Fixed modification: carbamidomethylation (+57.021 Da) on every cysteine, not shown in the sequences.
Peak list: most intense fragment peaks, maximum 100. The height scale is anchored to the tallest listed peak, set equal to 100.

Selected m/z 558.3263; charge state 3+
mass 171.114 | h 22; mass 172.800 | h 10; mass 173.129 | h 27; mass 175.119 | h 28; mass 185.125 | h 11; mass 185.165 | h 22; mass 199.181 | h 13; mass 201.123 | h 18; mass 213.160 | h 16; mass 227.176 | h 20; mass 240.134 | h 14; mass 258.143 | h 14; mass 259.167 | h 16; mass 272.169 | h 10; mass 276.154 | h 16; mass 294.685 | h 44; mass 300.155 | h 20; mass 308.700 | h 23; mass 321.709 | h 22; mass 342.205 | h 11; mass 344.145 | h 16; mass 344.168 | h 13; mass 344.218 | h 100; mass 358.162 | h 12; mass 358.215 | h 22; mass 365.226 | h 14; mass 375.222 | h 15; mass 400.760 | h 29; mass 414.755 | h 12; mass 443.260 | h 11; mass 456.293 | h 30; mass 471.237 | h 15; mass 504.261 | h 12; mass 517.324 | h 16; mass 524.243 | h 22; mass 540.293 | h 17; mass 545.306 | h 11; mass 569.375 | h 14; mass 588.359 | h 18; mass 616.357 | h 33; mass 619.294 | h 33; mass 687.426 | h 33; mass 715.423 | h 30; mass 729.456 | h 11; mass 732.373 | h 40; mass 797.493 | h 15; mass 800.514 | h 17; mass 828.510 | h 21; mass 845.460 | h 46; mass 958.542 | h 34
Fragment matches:
258.143  y2-H2O+
276.154  y2+
344.145  internal DEV
358.162  internal LDE
358.215  b6++
365.226  b3-NH3+
375.222  y3+
414.755  b7++
504.261  y4+
588.359  a5+
616.357  b5+
619.294  y5+
687.426  a6+
715.423  b6+
732.373  y6+
800.514  a7+
828.510  b7+
845.460  y7+
958.542  y8+
Ranked matches:
* RKPYAVILLDEVEK: 99%
Chemical formula: C77H129N19O22
Monoisotopic mass: 1671.9560 Da
Matched intensity: 40%
Backbone bonds with an ion: 8 of 13
Protein match: Chaperone protein ClpB (clpB, Q1LLY8)
Location: 671-684
Taxon: Cupriavidus metallidurans
Order not fixed by the main ion series: R1-A5, E13-K14

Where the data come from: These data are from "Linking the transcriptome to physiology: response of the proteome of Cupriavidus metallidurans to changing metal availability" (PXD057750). The biological material was derived from Cupriavidus metallidurans CH34. Recorded for this sample: medium: Tris-buffered mineral salt medium with sodium gluconate. Proteins were digested with trypsin. Instrument used: Orbitrap Exploris 480. Fragmentation used: HCD.